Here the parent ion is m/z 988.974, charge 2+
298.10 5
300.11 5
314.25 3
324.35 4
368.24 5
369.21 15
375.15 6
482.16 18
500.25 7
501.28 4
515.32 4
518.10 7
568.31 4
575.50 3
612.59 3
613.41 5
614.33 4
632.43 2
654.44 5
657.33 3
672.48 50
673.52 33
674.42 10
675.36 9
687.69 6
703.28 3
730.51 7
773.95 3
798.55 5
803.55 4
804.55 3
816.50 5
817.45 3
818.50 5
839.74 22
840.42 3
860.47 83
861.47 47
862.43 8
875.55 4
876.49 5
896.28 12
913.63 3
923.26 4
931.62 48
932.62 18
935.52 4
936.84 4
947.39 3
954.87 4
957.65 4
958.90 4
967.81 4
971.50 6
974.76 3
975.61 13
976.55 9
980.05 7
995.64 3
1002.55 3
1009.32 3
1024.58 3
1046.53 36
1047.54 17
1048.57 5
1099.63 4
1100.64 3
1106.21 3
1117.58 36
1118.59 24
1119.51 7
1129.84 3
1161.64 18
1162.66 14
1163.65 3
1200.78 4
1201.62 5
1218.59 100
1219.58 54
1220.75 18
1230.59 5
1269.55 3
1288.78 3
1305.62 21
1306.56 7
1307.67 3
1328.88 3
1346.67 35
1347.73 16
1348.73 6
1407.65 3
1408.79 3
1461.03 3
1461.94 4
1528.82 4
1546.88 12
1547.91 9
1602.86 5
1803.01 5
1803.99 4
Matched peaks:
y3 +AER	375.15
y5 +TV	575.50
y6 +P	672.48
y7 +M	803.55
y8 +G	860.47
y9 +D	975.61
y10 +A	1046.53
y11 +D	1161.64
y12 +G	1218.59
y13 +K	1346.67
y14^2+ +L	730.51
y15 +S	1546.88
y15^2+	773.95
y16^2+ +M	839.74
y17^2+ +I	896.28
b3 +DAI	300.11
b8	816.50
b10 +DA	1002.55
b11 +D	1117.58
b13 +GM	1305.62
b16 +PTV	1602.86
b18 +AE	1803.01
y6-18	654.44
y12-17	1201.62
y15-18	1528.82
b5-18	500.25
b6-18	613.41
b8-18	798.55
b11-18	1099.63
y18^2+ or b9	931.62
prec-18^2+	980.05
b8 isotope	817.45
y8 isotope	861.47
y9 isotope	976.55
y10 isotope	1047.54
b11 isotope	1118.59
y11 isotope	1162.66
y12 isotope	1219.58
b13 isotope	1306.56
y13 isotope	1347.73
y15 isotope	1547.91
b18 isotope	1803.99
Proposed peptide: DAIMSLKGDADGMPTVAER
ID confidence: near certain
Chemical formula: C81H137N23O30S2
Calculated monoisotopic mass: 1975.9343 Da
Intensity explained: 71%
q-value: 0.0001
Observed mass: 1975.933 Da

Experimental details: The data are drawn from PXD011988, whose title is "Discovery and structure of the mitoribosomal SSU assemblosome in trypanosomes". organism=Trypanosoma brucei brucei TREU927. Recorded for this sample: strain: TREU927; material: affinity-purified mitoribosomal small subunit assembly intermediate. Proteolytic enzyme: trypsin. Spectra from LTQ Orbitrap Elite. MS2 resolution: low (0.5 m/z tolerance).